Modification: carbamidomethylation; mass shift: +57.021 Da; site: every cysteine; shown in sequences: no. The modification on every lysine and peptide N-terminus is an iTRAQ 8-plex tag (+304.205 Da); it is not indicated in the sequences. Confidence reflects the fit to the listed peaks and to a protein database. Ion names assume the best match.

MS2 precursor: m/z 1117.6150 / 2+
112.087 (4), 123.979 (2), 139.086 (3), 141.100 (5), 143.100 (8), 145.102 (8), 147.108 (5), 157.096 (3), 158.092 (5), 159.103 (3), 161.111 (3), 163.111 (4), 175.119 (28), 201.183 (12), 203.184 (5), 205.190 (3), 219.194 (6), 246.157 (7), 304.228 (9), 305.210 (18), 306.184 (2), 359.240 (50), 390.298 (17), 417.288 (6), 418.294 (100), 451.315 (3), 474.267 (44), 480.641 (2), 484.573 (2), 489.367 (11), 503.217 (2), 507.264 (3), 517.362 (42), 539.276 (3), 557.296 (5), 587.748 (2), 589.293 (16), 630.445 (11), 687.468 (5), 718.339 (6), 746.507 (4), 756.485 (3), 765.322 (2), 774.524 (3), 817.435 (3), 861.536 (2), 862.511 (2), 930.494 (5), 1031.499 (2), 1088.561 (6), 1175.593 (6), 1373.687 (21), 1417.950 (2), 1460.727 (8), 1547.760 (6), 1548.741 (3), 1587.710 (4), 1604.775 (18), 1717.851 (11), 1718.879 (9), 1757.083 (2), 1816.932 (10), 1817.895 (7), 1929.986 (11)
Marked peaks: 112.09 = immonium R-NH3 | 158.09 = y1-NH3 | 175.12 = y1 | 246.16 = y2 | 305.21 = cleaved tag | 359.24 = y3 | 390.30 = a1 | 418.29 = b1 | 474.27 = y4 | 489.37 = a2 | 507.26 = y9-H2O^2 | 517.36 = b2 | 557.30 = int. PTSGTL | 589.29 = y5 | 630.45 = b3 | 687.47 = b4 | 718.34 = y6 | 756.49 = b5-H2O | 861.54 = b6 | 930.49 = y8 | 1088.56 = y10 | 1175.59 = y11 | 1373.69 = y13 | 1460.73 = y14 | 1547.76 = y15 | 1604.78 = y16 | 1717.85 = y17 | 1816.93 = y18
Assignment: LVLGSSPTSGTLVEDDLAR (99%)
Mods: only the fixed ones | Monoisotopic mass: 2233.2108 Da | Backbone bonds with an ion: 15 of 18 | Protein: Uncharacterized protein (PTTT1_LOCUS44295, A0A8J9X781) | Protein's organism: Phaeodactylum tricornutum | Observed mass: 2233.215 Da | Order not fixed by the main ion series: P7-T8, G10-T11, L12-V13

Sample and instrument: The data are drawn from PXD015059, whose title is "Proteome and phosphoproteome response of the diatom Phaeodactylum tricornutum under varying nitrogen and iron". The sample originates from Phaeodactylum tricornutum. The sample: material: cells. Proteolysis was carried out with trypsin. Instrument | LTQ Orbitrap Velos.